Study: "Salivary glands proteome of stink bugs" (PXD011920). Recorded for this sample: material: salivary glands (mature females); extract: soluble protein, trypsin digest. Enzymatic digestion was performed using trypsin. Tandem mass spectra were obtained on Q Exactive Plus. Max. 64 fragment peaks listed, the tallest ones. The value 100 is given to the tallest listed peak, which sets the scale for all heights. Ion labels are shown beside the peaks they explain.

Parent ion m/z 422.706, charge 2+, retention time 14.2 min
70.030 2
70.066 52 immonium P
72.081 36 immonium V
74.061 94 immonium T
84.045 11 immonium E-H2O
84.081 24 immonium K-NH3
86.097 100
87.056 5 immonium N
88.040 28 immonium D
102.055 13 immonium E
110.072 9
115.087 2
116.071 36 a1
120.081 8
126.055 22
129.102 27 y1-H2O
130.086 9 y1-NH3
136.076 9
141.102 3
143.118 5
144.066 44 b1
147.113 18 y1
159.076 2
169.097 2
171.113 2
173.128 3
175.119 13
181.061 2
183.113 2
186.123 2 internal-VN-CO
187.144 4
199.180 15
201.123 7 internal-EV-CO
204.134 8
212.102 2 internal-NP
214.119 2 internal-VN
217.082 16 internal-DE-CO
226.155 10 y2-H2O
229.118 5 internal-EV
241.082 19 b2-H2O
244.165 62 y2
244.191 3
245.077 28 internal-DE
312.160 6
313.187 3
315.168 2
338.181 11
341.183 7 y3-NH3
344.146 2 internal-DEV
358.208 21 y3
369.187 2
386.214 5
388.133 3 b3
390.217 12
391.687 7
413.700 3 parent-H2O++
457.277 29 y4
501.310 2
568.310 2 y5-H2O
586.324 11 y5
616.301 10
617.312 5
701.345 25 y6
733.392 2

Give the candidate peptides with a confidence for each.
{"[Acetyl]-TDEVNPK": "99%"}

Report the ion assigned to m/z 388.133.
Identity of m/z 388.133: b3 - the first 3 residues (TDE), charge 1+.

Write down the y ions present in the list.
y1, y2, y3, y4, y5 and y6.